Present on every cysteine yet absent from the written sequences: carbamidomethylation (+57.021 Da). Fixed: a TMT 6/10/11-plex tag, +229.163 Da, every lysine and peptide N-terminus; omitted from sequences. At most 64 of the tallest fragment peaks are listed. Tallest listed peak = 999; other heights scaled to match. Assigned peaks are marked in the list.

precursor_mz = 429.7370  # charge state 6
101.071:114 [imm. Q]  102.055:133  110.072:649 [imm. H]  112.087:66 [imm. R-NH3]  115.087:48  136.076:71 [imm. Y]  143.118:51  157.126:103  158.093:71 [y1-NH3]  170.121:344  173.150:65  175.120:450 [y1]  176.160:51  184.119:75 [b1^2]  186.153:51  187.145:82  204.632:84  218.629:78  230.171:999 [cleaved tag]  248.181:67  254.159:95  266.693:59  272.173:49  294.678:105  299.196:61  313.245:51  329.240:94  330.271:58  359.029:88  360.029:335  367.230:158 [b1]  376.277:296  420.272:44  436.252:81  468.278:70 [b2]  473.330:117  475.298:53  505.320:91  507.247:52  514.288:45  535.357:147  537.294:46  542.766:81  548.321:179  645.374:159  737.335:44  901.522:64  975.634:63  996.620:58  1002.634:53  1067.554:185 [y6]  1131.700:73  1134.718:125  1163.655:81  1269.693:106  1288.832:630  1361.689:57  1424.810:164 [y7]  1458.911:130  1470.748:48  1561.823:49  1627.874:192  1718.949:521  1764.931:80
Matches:
#1 HTLQTHSDKPYKCDR: probable, 90%
Modifications: only the fixed ones
Precursor mass error: -0.2 ppm
Explained intensity: 34%
Precursor neutral mass: 2572.378 Da

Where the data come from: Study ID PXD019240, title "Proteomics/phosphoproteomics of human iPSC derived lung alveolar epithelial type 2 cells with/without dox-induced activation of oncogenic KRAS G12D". The sample derives from Homo sapiens. Sample details: strain: iPSC line with NKX2-1 GFP and SFTPC tdTomato reporters; material: iPSC-derived alveolar epithelial type 2 cells; genotype: doxycycline-inducible KRAS G12D in AAVS1; extract: whole proteome; tmt mix: doxycycline vs vehicle. The sample was digested using trypsin. Note that the instrument was Q Exactive HF-X. Charge deconvolution was applied to those fragments whose charge was readable.